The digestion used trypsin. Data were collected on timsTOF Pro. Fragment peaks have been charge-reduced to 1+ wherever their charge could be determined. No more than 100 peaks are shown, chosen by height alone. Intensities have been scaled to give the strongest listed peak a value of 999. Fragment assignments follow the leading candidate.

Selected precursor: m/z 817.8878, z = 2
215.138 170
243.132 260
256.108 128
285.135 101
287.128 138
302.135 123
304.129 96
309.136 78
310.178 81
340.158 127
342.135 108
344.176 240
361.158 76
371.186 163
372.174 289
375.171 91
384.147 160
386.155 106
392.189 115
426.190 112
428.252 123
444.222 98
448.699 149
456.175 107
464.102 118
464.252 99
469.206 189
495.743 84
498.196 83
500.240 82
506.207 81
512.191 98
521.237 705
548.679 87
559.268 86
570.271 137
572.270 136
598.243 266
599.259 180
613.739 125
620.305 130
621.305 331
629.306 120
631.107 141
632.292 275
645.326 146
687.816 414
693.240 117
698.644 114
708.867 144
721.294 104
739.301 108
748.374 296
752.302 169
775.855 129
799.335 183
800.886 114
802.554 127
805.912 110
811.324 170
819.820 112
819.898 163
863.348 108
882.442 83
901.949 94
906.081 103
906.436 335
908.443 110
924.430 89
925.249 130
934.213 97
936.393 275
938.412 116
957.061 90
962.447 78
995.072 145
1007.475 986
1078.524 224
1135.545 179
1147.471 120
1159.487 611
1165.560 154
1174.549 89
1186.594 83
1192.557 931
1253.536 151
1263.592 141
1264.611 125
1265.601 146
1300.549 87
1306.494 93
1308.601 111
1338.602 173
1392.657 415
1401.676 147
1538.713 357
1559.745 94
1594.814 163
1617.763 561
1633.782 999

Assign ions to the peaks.
392.19 -> y3 +MNK; 521.24 -> y4 +E; 620.31 -> y5 +V; 748.37 -> y6 +Q; 906.44 -> y8 +SA; 1007.48 -> y9 +T; 1078.52 -> y10 +A; 1135.55 -> y11 +G; 1192.56 -> y12 +G; 1263.59 -> y13 +A; 632.29 -> y13(2+); 1392.66 -> y14 +E; 243.13 -> b2 +LE; 372.17 -> b3 +E; 500.24 -> b5 +AG; 375.17 -> y3-17; 559.27 -> y11-18(2+); 1174.55 -> y12-18; 687.82 -> y14-18(2+); 215.14 -> a2; 344.18 -> a3

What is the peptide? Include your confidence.
LEEAGGATSAQVEMNK
Match confidence: firm
Competing matches: none in contention

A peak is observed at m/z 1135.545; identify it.
m/z 1135.545 is assigned as y11, that is, the last 11 residues (GATSAQVEMNK), charge 1+.